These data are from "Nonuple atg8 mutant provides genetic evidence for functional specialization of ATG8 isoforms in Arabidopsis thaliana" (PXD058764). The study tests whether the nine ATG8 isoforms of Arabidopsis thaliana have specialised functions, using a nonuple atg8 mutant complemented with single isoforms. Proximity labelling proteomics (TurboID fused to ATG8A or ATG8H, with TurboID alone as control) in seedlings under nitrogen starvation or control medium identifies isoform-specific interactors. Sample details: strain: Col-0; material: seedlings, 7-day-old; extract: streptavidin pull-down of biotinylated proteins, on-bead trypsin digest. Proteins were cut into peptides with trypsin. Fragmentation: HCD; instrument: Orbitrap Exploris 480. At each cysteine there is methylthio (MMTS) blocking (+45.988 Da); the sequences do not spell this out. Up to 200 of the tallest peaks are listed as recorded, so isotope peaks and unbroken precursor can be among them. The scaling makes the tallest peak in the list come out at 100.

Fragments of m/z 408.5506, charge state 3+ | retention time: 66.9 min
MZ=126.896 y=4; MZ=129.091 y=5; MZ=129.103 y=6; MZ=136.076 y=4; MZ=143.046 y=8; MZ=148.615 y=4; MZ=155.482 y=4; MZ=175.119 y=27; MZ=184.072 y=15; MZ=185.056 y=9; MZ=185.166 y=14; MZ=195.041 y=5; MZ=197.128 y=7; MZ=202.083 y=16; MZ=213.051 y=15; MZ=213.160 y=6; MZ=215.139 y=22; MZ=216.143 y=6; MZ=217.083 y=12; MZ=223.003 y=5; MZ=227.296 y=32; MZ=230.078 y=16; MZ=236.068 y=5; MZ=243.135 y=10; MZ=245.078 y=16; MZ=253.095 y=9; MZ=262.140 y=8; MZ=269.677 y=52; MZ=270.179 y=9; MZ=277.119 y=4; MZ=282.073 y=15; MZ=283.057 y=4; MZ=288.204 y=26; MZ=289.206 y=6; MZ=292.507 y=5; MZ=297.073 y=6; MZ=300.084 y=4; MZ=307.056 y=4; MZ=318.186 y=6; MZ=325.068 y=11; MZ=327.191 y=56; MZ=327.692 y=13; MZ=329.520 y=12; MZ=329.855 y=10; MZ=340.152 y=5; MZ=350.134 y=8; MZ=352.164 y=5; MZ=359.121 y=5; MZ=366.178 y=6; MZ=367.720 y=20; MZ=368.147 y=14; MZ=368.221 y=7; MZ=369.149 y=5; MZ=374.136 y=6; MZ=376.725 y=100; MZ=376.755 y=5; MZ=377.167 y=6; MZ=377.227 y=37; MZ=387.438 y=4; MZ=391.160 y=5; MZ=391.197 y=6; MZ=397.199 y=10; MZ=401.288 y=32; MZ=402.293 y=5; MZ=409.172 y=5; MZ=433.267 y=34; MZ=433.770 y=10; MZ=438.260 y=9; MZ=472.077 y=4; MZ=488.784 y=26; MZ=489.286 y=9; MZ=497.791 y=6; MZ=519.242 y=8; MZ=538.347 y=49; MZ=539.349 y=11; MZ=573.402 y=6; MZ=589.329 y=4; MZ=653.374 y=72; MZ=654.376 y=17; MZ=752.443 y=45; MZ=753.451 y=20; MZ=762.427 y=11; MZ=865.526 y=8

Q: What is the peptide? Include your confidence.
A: NDEIVDHLLR 99%

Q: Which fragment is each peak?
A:
  376.725 y6 2+
  653.374 y5
  327.191 y5 2+
  269.677 y4 2+
  538.347 y4
  752.443 y6
  377.227 y6 2+ M+1
  433.267 y7 2+
  401.288 y3
  175.119 y1
  288.204 y2
  488.784 y8-H2O 2+
  215.139 internal-EI-CO
  753.451 y6 M+1
  367.720 y6-H2O 2+
  654.376 y5 M+1
  245.078 internal-DE
  202.083 a2
  230.078 b2
  213.051 b2-NH3
  185.166 internal-IV-CO
  327.692 y5 2+ M+1
  217.083 internal-DE-CO
  539.349 y4 M+1
  433.770 y7 2+ M+1
  243.135 internal-EI
  253.095 internal-DH
  489.286 y8-H2O 2+ M+1
  270.179 y4 2+ M+1
  865.526 y7
  368.221 y6-H2O 2+ M+1
  318.186 y5-H2O 2+
  213.160 internal-IV
  366.178 internal-DHL
  289.206 y2 M+1
  216.143 internal-EI-CO M+1
  497.791 y8 2+
  352.164 internal-VDH
  359.121 b3
  402.293 y3 M+1

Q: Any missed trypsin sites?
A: Zero.

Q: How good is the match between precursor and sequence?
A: Error -0.5 ppm vs. calculated m/z 408.5508.

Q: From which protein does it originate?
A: SIT4 phosphatase-associated family protein (At3g45190, F4J5I0), residues 396 to 405; the same sequence is also encoded elsewhere (other genes: 2).